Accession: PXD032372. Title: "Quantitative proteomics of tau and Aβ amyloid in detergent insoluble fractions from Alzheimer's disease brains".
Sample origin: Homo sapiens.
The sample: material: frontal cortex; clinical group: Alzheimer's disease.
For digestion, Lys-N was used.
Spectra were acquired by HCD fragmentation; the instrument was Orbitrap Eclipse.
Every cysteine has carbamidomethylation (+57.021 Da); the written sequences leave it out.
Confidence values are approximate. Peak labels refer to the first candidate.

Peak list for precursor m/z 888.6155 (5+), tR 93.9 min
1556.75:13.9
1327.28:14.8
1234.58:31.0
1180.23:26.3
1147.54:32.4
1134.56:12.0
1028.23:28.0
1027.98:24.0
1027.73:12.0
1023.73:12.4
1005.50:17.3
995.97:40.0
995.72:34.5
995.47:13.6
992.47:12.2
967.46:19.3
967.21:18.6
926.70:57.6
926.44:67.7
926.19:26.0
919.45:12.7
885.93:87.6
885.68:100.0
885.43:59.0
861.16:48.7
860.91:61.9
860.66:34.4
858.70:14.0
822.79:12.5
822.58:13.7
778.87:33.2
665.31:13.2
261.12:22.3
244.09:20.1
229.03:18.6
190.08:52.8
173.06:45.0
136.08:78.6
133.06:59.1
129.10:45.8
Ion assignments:
y1 +N 133.06
y2 +G 190.08
y3 +A 261.12
b8 1005.50
b13 1556.75
b13^2+ 778.87
b31^3+ 1180.23
b32^3+ +Y 1234.58
y2-NH3 173.06
y3-NH3 244.09
immonium Y 136.08
Match: KFWEVISDEHGIDPTGSYHGDSDLQLERINVYYNEAAGN
Confidence: 0.60
Lower-ranked matches: none in contention
Observed mass: 4438.041 Da